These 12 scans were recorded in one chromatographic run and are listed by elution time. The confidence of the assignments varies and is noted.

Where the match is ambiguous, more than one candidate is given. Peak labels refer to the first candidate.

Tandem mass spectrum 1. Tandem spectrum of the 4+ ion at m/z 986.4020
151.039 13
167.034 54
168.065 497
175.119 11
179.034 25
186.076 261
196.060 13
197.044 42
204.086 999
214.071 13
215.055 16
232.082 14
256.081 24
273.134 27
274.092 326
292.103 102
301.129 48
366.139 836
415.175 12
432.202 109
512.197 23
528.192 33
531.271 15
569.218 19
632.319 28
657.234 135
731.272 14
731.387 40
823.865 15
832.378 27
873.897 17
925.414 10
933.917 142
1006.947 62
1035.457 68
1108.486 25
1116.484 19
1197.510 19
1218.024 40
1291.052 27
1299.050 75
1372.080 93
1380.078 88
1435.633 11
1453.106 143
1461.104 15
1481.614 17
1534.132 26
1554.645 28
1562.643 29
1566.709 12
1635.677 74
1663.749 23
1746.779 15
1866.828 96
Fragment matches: 175.12 is y1, 432.20 is y3, 531.27 is y4, 632.32 is y5, 731.39 is y6, 301.13 is b2, 415.18 is y3-NH3, 273.13 is a2, 168.07 is HexNAc-2H2O oxonium, 186.08 is HexNAc-H2O oxonium, 204.09 is HexNAc oxonium, 274.09 is NeuAc-H2O oxonium, 292.10 is NeuAc oxonium, 366.14 is HexHexNAc oxonium, 528.19 is Hex2HexNAc oxonium, 657.23 is HexHexNAcNeuAc oxonium, 832.38 is Y0(2+), 933.92 is Y1(2+), 1035.46 is Y2(2+), 1116.48 is Y3(2+), 1197.51 is Y4(2+), 1663.75 is Y0, 1866.83 is Y1
Candidate sequences:
1. HYTNSSQDVTVPC(+57.02)R plus an N-glycan near 2279 Da; its composition is open (90%)

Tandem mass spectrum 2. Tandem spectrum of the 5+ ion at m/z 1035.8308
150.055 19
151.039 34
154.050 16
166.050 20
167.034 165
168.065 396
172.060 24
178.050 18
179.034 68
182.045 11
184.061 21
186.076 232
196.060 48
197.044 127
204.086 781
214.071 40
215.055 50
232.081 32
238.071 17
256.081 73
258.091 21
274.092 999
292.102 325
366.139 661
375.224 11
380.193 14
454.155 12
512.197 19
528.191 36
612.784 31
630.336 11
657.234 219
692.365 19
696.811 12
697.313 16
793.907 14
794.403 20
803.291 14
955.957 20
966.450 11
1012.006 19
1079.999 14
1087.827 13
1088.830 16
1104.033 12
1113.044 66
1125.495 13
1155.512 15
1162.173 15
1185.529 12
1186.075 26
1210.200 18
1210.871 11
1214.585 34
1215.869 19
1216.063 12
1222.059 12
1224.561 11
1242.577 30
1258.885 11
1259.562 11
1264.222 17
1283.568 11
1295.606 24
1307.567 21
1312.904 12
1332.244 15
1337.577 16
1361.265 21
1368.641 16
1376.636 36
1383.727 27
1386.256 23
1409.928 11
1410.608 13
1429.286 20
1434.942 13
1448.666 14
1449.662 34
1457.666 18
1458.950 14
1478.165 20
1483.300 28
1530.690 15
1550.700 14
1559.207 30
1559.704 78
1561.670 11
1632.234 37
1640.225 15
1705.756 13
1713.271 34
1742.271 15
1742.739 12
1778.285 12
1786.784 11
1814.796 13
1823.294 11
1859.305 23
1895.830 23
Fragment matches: 375.22 is y3, 794.40 is y7, 380.19 is b3, 630.34 is b5, 168.07 is HexNAc-2H2O oxonium, 186.08 is HexNAc-H2O oxonium, 204.09 is HexNAc oxonium, 274.09 is NeuAc-H2O oxonium, 292.10 is NeuAc oxonium, 366.14 is HexHexNAc oxonium, 512.20 is HexHexNAcFuc oxonium, 528.19 is Hex2HexNAc oxonium, 657.23 is HexHexNAcNeuAc oxonium, 1113.04 is Y1(2+), 1186.08 is Y1+Fuc(2+), 1214.59 is Y2(2+), 1295.61 is Y3(2+), 1376.64 is Y4(2+), 1457.67 is Y5(2+)
Candidate sequences:
1. ELHHLQEQNVSNAFLDK carrying about 3153 Da of N-glycan of unsettled composition (90%)

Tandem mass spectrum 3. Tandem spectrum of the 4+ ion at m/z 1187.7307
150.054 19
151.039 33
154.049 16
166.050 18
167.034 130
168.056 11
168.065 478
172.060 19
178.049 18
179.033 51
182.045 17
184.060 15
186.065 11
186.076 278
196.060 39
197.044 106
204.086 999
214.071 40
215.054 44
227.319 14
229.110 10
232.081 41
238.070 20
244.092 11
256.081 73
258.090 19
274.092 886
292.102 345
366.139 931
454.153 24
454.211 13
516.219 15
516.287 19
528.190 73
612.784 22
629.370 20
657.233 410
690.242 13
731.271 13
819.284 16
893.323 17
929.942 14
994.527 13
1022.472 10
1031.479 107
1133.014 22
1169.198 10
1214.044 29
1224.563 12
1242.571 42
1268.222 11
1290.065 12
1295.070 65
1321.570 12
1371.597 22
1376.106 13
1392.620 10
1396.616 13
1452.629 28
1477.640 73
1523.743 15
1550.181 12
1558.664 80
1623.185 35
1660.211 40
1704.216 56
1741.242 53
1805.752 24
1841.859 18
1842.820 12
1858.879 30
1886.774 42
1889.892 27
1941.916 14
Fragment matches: 516.29 is y4, 629.37 is y5, 994.53 is y8, 244.09 is b2, 168.07 is HexNAc-2H2O oxonium, 186.08 is HexNAc-H2O oxonium, 204.09 is HexNAc oxonium, 274.09 is NeuAc-H2O oxonium, 292.10 is NeuAc oxonium, 366.14 is HexHexNAc oxonium, 528.19 is Hex2HexNAc oxonium, 657.23 is HexHexNAcNeuAc oxonium, 1133.01 is Y1+Fuc(2+), 1242.57 is Y3(2+)
Candidate sequences:
1. QDQC(+57.02)IYN(+2831.03)TTYLNVQR with an M+1 precursor (90%)

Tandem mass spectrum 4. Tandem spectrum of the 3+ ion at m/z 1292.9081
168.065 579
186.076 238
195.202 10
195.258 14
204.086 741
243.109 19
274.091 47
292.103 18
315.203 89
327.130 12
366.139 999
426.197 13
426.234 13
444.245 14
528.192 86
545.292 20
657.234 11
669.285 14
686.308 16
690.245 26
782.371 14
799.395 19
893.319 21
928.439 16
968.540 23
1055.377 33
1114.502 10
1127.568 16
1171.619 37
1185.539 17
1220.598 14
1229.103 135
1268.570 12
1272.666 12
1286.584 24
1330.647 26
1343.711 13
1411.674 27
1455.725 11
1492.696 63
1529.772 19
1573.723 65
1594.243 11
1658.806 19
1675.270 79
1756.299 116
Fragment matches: 315.20 is y3, 444.25 is y4, 545.29 is y5, 968.54 is y9, 1455.73 is y14, 686.31 is b7, 799.40 is b8, 928.44 is b9, 1114.50 is b11, 1185.54 is b12, 1286.58 is b13, 426.23 is y4-H2O, 327.13 is b4-H2O, 426.20 is b5-H2O, 669.29 is b7-NH3, 782.37 is b8-NH3, 1268.57 is b13-H2O, 168.07 is HexNAc-2H2O oxonium, 186.08 is HexNAc-H2O oxonium, 204.09 is HexNAc oxonium, 366.14 is HexHexNAc oxonium, 528.19 is Hex2HexNAc oxonium, 1127.57 is Y0(2+), 1229.10 is Y1(2+), 1330.65 is Y2(2+), 1411.67 is Y3(2+), 1492.70 is Y4(2+), 1573.72 is Y5(2+), 243.11 is internal-NQ
Candidate sequences:
1. ADGTVNQIEGEATPVNLTEPAK carrying about 1623 Da of N-glycan of unsettled composition (90%)

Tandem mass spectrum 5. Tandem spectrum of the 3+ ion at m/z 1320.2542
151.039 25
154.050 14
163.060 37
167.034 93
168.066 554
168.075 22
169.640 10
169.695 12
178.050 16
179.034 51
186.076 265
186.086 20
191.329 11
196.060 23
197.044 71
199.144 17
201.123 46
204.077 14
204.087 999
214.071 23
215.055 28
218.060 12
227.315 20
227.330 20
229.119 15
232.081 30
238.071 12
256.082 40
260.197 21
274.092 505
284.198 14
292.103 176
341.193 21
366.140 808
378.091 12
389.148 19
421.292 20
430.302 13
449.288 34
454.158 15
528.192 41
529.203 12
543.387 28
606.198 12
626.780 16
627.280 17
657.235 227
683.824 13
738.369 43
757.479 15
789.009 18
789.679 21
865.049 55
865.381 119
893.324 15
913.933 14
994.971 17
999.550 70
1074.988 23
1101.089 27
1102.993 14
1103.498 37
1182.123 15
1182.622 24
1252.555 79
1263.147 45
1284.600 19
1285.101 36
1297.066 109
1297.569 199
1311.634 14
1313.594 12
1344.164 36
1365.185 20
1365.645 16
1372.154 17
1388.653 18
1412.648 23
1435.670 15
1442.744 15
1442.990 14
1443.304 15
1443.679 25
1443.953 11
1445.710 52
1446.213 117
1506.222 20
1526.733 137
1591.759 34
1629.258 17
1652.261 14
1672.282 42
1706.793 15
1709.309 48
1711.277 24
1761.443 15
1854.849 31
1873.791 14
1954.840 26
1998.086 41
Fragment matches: 260.20 is y2, 430.30 is y4, 543.39 is y5, 757.48 is y7, 199.14 is b2, 449.29 is b4, 421.29 is a4, 168.07 is HexNAc-2H2O oxonium, 186.08 is HexNAc-H2O oxonium, 204.09 is HexNAc oxonium, 274.09 is NeuAc-H2O oxonium, 292.10 is NeuAc oxonium, 366.14 is HexHexNAc oxonium, 528.19 is Hex2HexNAc oxonium, 657.24 is HexHexNAcNeuAc oxonium, 999.55 is Y1(2+), 1101.09 is Y2(2+), 1182.12 is Y3(2+), 1263.15 is Y4(2+), 1344.16 is Y5(2+), 1998.09 is Y1, 201.12 is internal-DI-CO, 229.12 is internal-DI, 284.20 is internal-IGL, 1182.62 is Y3(2+) iso1
Candidate sequences:
1. VVLHPN(+2163.75)YSQVDIGLIK (90%)

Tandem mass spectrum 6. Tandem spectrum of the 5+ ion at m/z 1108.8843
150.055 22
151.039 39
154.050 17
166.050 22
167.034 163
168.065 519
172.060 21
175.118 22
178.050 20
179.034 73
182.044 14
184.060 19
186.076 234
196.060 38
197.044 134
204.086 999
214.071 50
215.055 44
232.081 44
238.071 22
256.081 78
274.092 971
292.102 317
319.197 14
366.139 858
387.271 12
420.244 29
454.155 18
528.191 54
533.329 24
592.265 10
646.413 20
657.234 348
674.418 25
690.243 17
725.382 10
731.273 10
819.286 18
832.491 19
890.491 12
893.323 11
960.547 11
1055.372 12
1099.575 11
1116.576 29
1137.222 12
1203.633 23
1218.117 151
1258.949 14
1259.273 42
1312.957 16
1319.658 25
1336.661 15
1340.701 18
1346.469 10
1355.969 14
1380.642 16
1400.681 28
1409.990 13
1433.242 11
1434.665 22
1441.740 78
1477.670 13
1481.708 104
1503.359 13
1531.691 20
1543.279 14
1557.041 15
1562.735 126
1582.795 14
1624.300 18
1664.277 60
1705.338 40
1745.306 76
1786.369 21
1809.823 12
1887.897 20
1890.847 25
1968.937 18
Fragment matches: 319.20 is y3, 420.24 is y4, 533.33 is y5, 646.41 is y6, 832.49 is y7, 960.55 is y8, 1203.63 is y10, 592.27 is b5, 168.07 is HexNAc-2H2O oxonium, 186.08 is HexNAc-H2O oxonium, 204.09 is HexNAc oxonium, 274.09 is NeuAc-H2O oxonium, 292.10 is NeuAc oxonium, 366.14 is HexHexNAc oxonium, 528.19 is Hex2HexNAc oxonium, 657.23 is HexHexNAcNeuAc oxonium, 1137.22 is Y4(3+), 1441.74 is Y1(2+), 1543.28 is Y2(2+), 1624.30 is Y3(2+), 1705.34 is Y4(2+), 1786.37 is Y5(2+)
Candidate sequences:
1. MVSHHN(+2861.00)LTTGATLINEQWLLTTAK (90%)

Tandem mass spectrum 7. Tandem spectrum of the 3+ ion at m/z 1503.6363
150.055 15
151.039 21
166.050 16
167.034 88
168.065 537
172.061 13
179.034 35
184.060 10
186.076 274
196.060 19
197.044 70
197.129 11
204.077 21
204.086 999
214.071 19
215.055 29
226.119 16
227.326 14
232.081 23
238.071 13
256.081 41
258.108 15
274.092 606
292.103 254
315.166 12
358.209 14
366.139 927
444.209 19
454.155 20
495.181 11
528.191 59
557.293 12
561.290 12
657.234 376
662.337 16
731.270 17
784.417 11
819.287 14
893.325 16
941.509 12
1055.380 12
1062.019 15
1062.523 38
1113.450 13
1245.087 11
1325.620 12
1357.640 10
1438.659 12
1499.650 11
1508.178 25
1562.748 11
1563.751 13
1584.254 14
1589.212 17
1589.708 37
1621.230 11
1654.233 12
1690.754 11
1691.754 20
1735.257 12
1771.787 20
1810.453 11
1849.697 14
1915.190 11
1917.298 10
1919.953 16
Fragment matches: 358.21 is y3, 315.17 is b3, 444.21 is b4, 557.29 is b5, 1562.75 is b13, 168.07 is HexNAc-2H2O oxonium, 186.08 is HexNAc-H2O oxonium, 204.09 is HexNAc oxonium, 366.14 is HexHexNAc oxonium, 528.19 is Hex2HexNAc oxonium, 1062.02 is Y1(2+), 1325.62 is Y4(2+), 1919.95 is Y0, 258.11 is internal-QE, 1563.75 is b13 iso1
Candidate sequences:
1. SVQEIQATFFYFTPNK carrying about 2588 Da of N-glycan of unsettled composition, taking the precursor as the M+1 isotope peak (90%)

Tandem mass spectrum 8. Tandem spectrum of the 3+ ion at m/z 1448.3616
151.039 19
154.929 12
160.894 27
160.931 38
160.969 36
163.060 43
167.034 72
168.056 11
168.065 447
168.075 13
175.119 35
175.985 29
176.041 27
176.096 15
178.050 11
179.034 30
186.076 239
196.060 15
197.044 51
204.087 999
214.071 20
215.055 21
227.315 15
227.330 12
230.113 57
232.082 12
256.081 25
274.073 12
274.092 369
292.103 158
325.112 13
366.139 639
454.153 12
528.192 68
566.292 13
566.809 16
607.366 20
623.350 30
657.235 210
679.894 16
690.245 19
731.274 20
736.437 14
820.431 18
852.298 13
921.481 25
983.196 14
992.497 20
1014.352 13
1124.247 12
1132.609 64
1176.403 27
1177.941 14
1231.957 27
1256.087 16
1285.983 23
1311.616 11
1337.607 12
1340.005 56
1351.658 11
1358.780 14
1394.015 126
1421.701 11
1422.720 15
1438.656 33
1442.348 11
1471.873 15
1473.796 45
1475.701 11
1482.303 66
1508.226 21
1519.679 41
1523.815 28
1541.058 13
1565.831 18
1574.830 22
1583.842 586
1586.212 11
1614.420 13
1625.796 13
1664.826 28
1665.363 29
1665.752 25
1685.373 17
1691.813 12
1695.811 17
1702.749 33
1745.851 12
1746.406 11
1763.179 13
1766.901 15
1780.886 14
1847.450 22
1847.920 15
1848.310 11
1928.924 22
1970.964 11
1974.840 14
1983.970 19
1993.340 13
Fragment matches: 175.12 is y1, 820.43 is y7, 921.48 is y8, 607.37 is b5, 1132.61 is b10, 566.81 is b10(2+), 623.35 is b11(2+), 1358.78 is b12, 679.89 is b12(2+), 1471.87 is b13, 736.44 is b13(2+), 566.29 is y10-NH3(2+), 1475.70 is y14-NH3, 168.07 is HexNAc-2H2O oxonium, 186.08 is HexNAc-H2O oxonium, 204.09 is HexNAc oxonium, 366.14 is HexHexNAc oxonium, 528.19 is Hex2HexNAc oxonium, 1177.94 is Y3(3+), 1231.96 is Y4(3+), 1285.98 is Y5(3+), 1482.30 is Y0(2+), 1583.84 is Y1(2+), 1685.37 is Y2(2+), 1847.45 is Y4(2+)
Candidate sequences:
1. LSLHRPALEDLLLGSEANLTC(+57.02)TLTGLR plus an N-glycan near 1378 Da; its composition is open, taking the precursor as the M+1 isotope peak (90%)

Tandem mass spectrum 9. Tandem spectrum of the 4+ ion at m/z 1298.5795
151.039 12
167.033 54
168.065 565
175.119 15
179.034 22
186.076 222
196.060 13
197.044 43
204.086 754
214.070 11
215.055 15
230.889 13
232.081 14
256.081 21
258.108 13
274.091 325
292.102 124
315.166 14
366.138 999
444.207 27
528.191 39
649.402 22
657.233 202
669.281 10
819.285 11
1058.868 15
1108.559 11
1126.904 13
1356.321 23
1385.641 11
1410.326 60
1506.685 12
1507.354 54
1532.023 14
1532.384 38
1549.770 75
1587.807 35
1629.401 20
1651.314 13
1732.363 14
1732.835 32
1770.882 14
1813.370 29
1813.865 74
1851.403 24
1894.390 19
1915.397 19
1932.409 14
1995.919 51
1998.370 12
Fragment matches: no assignments
Candidate sequences: no reliable match

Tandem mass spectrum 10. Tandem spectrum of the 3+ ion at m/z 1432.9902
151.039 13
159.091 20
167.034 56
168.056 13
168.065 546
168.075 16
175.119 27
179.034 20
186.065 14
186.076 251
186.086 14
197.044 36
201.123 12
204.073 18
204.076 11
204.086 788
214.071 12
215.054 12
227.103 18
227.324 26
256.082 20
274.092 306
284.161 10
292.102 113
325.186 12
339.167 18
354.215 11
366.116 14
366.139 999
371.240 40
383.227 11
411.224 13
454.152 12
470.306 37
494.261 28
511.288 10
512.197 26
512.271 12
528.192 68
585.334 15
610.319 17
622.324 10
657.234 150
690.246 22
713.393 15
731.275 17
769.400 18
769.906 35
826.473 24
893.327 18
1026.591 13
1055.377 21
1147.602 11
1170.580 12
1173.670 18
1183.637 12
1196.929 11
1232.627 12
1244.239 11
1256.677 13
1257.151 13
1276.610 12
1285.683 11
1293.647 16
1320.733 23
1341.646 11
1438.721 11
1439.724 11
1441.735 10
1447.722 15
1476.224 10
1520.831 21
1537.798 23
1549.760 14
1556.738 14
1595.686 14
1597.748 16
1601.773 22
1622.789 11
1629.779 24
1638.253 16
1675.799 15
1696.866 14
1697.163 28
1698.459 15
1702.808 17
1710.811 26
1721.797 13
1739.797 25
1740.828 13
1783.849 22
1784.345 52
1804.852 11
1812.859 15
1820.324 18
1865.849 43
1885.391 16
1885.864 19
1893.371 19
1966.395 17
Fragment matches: no assignments
Candidate sequences: not identified

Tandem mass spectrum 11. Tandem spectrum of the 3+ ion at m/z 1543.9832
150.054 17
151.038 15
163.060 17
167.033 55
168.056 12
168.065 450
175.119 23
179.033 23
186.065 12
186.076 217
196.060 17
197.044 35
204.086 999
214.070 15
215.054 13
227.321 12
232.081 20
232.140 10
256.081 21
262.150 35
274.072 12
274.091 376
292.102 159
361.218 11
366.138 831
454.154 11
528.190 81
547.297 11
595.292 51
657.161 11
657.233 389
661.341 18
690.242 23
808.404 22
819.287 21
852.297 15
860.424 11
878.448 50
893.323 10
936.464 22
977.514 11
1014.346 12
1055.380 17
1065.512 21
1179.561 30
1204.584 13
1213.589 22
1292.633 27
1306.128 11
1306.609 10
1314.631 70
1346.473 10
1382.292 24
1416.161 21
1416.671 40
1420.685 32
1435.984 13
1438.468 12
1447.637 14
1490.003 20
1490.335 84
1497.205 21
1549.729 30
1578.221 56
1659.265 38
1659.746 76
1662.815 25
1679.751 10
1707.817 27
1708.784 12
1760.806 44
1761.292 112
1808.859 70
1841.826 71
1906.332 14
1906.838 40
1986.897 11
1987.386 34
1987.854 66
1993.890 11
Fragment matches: 175.12 is y1, 262.15 is y2, 361.22 is y3, 547.30 is y4, 661.34 is y5, 808.40 is y6, 936.46 is y7, 1065.51 is y8, 1179.56 is y9, 1292.63 is y10, 1420.69 is y11, 1549.73 is y12, 1662.82 is y13, 168.07 is HexNAc-2H2O oxonium, 186.08 is HexNAc-H2O oxonium, 204.09 is HexNAc oxonium, 274.09 is NeuAc-H2O oxonium, 292.10 is NeuAc oxonium, 366.14 is HexHexNAc oxonium, 528.19 is Hex2HexNAc oxonium, 657.23 is HexHexNAcNeuAc oxonium, 1314.63 is Y1(2+), 1416.16 is Y2(2+), 1497.21 is Y3(2+), 1578.22 is Y4(2+), 1416.67 is Y2(2+) iso1
Candidate sequences:
1. M(+15.99)LN(+2204.77)TSSLLEQLNEQFNWVSR (90%)

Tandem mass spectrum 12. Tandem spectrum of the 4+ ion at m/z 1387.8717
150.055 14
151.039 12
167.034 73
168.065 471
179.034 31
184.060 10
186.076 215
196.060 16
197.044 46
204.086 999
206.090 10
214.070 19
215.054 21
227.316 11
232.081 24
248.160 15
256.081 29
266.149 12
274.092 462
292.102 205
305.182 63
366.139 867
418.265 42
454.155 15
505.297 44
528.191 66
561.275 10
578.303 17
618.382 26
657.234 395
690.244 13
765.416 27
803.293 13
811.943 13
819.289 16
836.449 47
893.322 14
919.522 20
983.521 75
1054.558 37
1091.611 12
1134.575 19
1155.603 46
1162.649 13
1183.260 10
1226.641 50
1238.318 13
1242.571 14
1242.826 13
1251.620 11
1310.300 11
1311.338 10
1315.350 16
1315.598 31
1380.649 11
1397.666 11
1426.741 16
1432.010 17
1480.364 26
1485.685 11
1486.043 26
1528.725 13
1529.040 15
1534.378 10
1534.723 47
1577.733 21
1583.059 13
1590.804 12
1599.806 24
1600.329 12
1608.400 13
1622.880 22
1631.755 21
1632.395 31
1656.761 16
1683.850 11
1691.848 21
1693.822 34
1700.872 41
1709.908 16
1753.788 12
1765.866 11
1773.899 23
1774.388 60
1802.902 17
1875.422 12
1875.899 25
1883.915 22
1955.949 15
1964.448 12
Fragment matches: 248.16 is y2, 305.18 is y3, 418.27 is y4, 505.30 is y5, 618.38 is y6, 765.42 is y7, 836.45 is y8, 983.52 is y9, 1054.56 is y10, 1155.60 is y11, 1226.64 is y12, 1622.88 is y16, 811.94 is y16(2+), 1709.91 is y17, 578.30 is b5, 919.52 is y9-CH4SO, 1091.61 is y11-CH4SO, 1162.65 is y12-CH4SO, 561.28 is b5-NH3, 168.07 is HexNAc-2H2O oxonium, 186.08 is HexNAc-H2O oxonium, 204.09 is HexNAc oxonium, 274.09 is NeuAc-H2O oxonium, 292.10 is NeuAc oxonium, 366.14 is HexHexNAc oxonium, 528.19 is Hex2HexNAc oxonium, 657.23 is HexHexNAcNeuAc oxonium, 1773.90 is Y1+Fuc(2+), 1875.42 is Y2+Fuc(2+), 1964.45 is Y4(2+), 1774.39 is Y1+Fuc(2+) iso1
Candidate sequences:
1. QLAHQSN(+2350.83)STNIFFSPVSIATAFAM(+15.99)LSLGTK (90%)

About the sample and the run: Conditions of this sample: material: plasma. Enzymatic digestion was performed using trypsin. The fragmentation method was HCD.